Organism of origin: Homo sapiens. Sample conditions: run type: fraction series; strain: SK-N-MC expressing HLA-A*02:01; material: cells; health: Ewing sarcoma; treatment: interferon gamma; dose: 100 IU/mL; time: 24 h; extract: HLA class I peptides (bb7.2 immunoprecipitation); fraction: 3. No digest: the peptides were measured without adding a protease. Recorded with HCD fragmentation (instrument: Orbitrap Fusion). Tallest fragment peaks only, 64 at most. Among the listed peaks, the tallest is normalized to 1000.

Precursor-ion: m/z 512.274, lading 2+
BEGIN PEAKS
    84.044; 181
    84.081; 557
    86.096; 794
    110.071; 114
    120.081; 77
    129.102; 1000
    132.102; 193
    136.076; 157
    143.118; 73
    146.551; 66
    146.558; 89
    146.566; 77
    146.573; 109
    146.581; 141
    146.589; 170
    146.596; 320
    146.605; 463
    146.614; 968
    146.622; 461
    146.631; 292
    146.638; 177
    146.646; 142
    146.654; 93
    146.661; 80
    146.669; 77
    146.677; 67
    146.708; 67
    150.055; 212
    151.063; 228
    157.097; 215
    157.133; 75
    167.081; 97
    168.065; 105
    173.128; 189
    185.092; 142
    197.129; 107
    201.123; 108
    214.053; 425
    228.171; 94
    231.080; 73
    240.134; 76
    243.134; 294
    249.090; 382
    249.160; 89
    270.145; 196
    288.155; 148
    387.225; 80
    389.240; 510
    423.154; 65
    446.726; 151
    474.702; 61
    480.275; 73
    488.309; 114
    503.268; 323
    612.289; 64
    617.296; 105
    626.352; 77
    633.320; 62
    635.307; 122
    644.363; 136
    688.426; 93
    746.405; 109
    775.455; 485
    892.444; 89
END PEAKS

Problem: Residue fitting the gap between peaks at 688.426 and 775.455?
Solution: The observed gap, 87.029, agrees with the residue mass of serine (S), 87.032.

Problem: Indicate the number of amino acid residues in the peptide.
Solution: It contains 9 residues.

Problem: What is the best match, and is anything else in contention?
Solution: TM(ox)SSLVKEL
Estimated probability: 99%

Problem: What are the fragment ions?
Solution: 132.102 (y1 +L), 389.240 (y3 +KE), 488.309 (y4 +V), 688.426 (y6 +SL), 775.455 (y7 +S), 249.090 (b2 +TM(ox)), 423.154 (b4 +SS), 635.307 (b6 +LV), 892.444 (b8 +KE), 446.726 (b8^2), 243.134 (y2-18), 185.092 (b2-64), 231.080 (b2-18), 617.296 (b6-18), 480.275 (parent-64^2), 503.268 (parent-18^2), 270.145 (internal SSL-18), 288.155 (internal SSL), 387.225 (internal SSLV), 84.044 (E-18 immonium), 84.081 (K-17 immonium), 86.096 (L/I immonium)

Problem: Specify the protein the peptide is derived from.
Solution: Dystrobrevin alpha (DTNA, Q9Y4J8), residues 627 to 635 (other genes whose proteins hold it: 1).